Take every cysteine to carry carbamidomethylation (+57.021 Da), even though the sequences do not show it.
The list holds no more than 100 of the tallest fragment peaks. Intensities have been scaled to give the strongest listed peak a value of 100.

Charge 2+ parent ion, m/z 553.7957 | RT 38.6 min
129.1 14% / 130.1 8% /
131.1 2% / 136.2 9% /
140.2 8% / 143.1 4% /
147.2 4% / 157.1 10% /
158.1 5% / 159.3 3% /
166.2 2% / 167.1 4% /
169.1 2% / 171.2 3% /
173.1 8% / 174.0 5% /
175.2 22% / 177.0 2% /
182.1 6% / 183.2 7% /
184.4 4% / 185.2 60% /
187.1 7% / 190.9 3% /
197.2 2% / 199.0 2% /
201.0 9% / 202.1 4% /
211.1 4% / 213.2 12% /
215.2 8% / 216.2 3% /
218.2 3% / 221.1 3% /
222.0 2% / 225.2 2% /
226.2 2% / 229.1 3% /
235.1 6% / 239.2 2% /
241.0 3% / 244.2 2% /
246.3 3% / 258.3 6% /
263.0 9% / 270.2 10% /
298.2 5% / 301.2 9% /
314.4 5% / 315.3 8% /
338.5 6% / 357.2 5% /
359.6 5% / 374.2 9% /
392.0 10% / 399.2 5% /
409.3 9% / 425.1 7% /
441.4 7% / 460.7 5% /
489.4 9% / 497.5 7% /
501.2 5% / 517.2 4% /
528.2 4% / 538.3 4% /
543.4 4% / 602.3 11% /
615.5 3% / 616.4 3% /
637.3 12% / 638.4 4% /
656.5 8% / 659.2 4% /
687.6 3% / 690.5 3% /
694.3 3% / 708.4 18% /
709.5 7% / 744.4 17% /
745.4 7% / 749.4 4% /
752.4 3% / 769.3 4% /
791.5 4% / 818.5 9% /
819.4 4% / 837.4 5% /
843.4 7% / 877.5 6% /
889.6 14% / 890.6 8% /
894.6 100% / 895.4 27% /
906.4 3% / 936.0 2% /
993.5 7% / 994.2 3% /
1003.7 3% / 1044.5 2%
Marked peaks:
| m/z | ion |
|---|---|
| 175.2 | y(1) +R |
| 409.3 | y(3) +AY |
| 538.3 | y(4) +E |
| 637.3 | y(5) +V |
| 708.4 | y(6) +A |
| 837.4 | y(7) +E |
| 894.6 | y(8) +G |
| 993.5 | y(9) +V |
| 213.2 | b(2) +LV |
| 270.2 | b(3) +G |
| 399.2 | b(4) +E |
| 157.1 | y(1)-H2O |
| 877.5 | y(8)-NH3 |
| 185.2 | a(2) |
| 136.2 | Imm-Y |
| 638.4 | y(5) iso1 |
| 709.5 | y(6) iso1 |
| 895.4 | y(8) iso1 |
Candidates:
* LVGEAVEAYR, confident, 99%
PTMs: none
Calculated monoisotopic mass: 1105.5768 Da
Mass error: +0.1 ppm
Bonds covered: 8 of 9
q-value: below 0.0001
Observed mass: 1105.577 Da

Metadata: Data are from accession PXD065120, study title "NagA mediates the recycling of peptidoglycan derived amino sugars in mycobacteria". Species: Mycolicibacterium smegmatis. Conditions of this sample: material: whole cells; medium: Middlebrook 7H9; time: mid-exponential phase (OD600 0.8); genotype: wild type. The protease here was trypsin. The peptides were measured on Orbitrap Fusion. Fragment tolerance: 0.5 m/z.